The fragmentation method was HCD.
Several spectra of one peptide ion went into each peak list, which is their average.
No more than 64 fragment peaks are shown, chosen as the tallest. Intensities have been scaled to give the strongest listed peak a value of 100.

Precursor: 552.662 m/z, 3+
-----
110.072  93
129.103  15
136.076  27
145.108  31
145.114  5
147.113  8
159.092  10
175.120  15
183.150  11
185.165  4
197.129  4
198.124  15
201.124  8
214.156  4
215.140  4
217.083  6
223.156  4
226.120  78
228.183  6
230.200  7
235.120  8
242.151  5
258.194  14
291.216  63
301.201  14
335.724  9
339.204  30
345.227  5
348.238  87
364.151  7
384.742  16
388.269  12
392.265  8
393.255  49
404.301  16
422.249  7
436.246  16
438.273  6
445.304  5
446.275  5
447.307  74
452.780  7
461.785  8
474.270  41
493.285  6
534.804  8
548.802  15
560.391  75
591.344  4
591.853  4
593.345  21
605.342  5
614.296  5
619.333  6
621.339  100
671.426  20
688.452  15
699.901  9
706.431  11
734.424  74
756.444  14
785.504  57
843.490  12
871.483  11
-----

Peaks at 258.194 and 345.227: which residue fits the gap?
gap=87.033; residue=serine (S); residue mass=87.032

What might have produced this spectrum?
  (itraq4)-LSEFLHPQLVGK(itraq4): 99%

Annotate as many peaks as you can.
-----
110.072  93 Imm-H
129.103  15 ?
136.076  27 ?
145.108  31 whole tag
145.114  5 ?
147.113  8 ?
159.092  10 ?
175.120  15 ?
183.150  11 ?
185.165  4 ?
197.129  4 ?
198.124  15 int PQ-CO
201.124  8 ?
214.156  4 int QL-CO
215.140  4 ?
217.083  6 int SE
223.156  4 ?
226.120  78 int PQ
228.183  6 ?
230.200  7 a1
235.120  8 int HP
242.151  5 int QL
258.194  14 b1
291.216  63 y1
301.201  14 ?
335.724  9 ?
339.204  30 int PQL
345.227  5 b2
348.238  87 y2
364.151  7 int SEF
384.742  16 y6-NH3++
388.269  12 ?
392.265  8 ?
393.255  49 y6++
404.301  16 ?
422.249  7 ?
436.246  16 b6++
438.273  6 int PQLV
445.304  5 ?
446.275  5 a3
447.307  74 y3
452.780  7 ?
461.785  8 y7++
474.270  41 b3
493.285  6 ?
534.804  8 ?
548.802  15 b8++
560.391  75 y4
591.344  4 ?
591.853  4 ?
593.345  21 a4
605.342  5 b9++
614.296  5 ?
619.333  6 ?
621.339  100 b4
671.426  20 y5-NH3
688.452  15 y5
699.901  9 y11++
706.431  11 a5
734.424  74 b5
756.444  14 ?
785.504  57 y6
843.490  12 a6
871.483  11 b6
-----

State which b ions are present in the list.
b1, b2, b3, b4, b5, b6, b8 and b9.

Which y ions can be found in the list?
y1, y2, y3, y4, y5, y6, y7 and y11.

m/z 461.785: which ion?
The signal at m/z 461.785 is annotated y7++: the last 7 residues (HPQLVGK), charge 2+.